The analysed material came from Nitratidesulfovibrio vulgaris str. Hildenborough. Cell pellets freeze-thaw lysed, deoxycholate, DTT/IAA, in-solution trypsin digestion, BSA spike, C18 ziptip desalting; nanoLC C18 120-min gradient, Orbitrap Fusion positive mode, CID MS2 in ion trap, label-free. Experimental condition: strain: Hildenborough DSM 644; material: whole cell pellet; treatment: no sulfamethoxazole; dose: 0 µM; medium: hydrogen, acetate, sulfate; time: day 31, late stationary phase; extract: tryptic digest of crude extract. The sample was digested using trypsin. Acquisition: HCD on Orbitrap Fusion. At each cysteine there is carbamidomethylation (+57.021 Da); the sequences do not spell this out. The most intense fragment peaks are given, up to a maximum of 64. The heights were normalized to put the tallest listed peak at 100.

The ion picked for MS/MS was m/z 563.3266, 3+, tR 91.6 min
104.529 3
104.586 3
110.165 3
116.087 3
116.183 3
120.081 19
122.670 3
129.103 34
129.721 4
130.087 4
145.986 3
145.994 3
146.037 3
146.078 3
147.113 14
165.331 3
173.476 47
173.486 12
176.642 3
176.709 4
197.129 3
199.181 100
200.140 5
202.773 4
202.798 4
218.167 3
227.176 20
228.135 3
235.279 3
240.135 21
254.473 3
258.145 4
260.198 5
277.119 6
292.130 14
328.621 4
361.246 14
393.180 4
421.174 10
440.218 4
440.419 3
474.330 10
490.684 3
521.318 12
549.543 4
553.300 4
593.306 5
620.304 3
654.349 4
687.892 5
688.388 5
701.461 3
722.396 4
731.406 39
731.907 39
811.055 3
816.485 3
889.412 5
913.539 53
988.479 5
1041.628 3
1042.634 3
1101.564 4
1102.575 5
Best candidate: LISGFEKPDAGVITLK [99%]
Modifications: none | Chemical formula: C78H130N18O23 | Calculated mass: 1686.9556 Da | Mass error: +1.4 ppm | Share of listed intensity explained: 71% | Cleavages seen: 10 of 15 | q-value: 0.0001 | Order taken from the database: G4-E6, A10-V12
Fragment annotation: 199.181 is a2; 913.539 is y9; 731.907 is y14++ isotope; 731.406 is y14++; 129.103 is y1-H2O; 240.135 is internal-EK-H2O; 227.176 is b2; 120.081 is Imm-F; 147.113 is y1; 361.246 is y3; 292.130 is internal-SGF; 521.318 is y10++; 421.174 is internal-SGFE; 474.330 is y4; 277.119 is internal-FE; 688.388 is y13++ isotope; 687.892 is y13++; 260.198 is y2; 130.087 is y1-NH3; 258.145 is internal-EK; 553.300 is internal-PDAGVI; 440.218 is internal-PDAGV; 722.396 is y14-H2O++; 816.485 is y8; 1042.634 is y10 isotope; 701.461 is y7; 228.135 is internal-AGV; 1041.628 is y10